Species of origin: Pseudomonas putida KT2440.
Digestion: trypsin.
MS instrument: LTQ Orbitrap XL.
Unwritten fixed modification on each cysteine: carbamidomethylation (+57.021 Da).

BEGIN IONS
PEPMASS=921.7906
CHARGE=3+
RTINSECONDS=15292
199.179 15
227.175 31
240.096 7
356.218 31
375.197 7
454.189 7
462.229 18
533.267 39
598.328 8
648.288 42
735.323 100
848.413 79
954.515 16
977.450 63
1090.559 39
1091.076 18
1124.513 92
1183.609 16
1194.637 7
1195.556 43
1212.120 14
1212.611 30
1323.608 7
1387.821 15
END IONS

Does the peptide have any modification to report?
No, nothing to report.

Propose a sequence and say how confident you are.
ILEIEGLDDLTVEQAFELSDASAER (almost certain, 99%)

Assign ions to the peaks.
a2 199.179, b2 227.175, b3 356.218, y3 375.197, y4 462.229, y5 533.267, y6 648.288, y7 735.323, y8 848.413, y9 977.450, y10 1124.513, y11 1195.556, y12 1323.608